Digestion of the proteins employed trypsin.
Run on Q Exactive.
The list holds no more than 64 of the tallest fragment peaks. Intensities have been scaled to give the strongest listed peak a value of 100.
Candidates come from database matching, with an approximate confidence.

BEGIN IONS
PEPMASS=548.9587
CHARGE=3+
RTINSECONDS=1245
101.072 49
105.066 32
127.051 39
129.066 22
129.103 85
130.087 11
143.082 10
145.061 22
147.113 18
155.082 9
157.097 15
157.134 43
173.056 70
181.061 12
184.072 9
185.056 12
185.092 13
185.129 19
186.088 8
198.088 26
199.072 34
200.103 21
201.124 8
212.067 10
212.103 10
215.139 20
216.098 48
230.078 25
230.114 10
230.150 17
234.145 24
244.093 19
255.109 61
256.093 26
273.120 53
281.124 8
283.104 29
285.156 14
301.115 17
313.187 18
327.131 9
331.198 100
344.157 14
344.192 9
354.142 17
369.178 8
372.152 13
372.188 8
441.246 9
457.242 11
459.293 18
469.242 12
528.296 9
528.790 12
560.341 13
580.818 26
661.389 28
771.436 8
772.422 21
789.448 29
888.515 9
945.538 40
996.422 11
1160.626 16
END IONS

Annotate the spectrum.
101.072 Q immonium, 129.066 int. GA, 129.103 y1-H2O, 130.087 y1-NH3, 143.082 int. AA, 145.061 a2, 147.113 y1, 157.097 y3-H2O++, 157.134 int. AI-CO, 173.056 b2, 185.092 int. PS, 185.129 int. AI, 186.088 int. QG, 198.088 int. SQ-H2O, 200.103 int. GAA, 201.124 int. IS, 212.067 b3-H2O, 212.103 int. QT-H2O, 216.098 int. SQ, 230.078 b3, 230.114 int. QT, 230.150 y4++, 234.145 y2, 244.093 int. N[Deamidated]GA, 273.120 a4, 283.104 b4-H2O, 285.156 int. QGV, 301.115 b4, 313.187 y3-H2O, 331.198 y3, 344.157 a5, 354.142 b5-H2O, 372.152 b5, 372.188 int. SQGV, 459.293 y4, 528.296 y10-H2O++, 528.790 y10-NH3++, 560.341 y5, 580.818 y11++, 661.389 y6, 771.436 y7-H2O, 772.422 y7-NH3, 789.448 y7, 888.515 y8, 945.538 y9, 1160.626 y11

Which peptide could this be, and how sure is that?
1. GN[Deamidated]GAAISQGVQTTKPSK (near certain, 98%)

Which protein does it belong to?
Immmunoglobulin lambda light chain variable region (IGL, A0A0A1E3W4), residues 173 to 189.

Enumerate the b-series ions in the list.
b2, b3, b4 and b5.